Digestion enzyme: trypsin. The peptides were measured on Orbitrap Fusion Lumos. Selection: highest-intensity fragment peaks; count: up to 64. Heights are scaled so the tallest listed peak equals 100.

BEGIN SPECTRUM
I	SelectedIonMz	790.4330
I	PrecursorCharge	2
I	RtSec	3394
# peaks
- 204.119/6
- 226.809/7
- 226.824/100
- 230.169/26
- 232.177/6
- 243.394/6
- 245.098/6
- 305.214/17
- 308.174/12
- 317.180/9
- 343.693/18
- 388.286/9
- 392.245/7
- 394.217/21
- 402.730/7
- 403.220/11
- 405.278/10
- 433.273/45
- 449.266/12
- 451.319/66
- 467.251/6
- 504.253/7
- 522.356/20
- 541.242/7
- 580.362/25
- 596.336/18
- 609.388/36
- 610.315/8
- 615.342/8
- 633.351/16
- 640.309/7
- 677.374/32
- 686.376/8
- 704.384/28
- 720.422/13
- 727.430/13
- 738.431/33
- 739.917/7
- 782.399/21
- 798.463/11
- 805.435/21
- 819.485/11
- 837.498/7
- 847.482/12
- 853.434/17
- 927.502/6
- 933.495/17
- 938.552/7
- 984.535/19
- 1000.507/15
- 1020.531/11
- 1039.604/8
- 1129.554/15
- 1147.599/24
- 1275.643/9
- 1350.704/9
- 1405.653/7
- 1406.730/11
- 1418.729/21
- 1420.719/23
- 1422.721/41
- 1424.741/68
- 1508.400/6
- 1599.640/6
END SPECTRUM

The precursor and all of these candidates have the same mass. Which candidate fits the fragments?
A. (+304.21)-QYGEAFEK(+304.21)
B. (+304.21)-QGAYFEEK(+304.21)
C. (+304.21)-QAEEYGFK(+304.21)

A fits best.

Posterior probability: 99%
Marked peaks: 451.319 y1; 580.362 y2; 727.430 y3; 798.463 y4; 927.502 y5; 984.535 y6; 1147.599 y7; 433.273 b1; 596.336 b2; 782.399 b4; 853.434 b5; 1000.507 b6; 1129.554 b7; 405.278 a1; 305.214 whole tag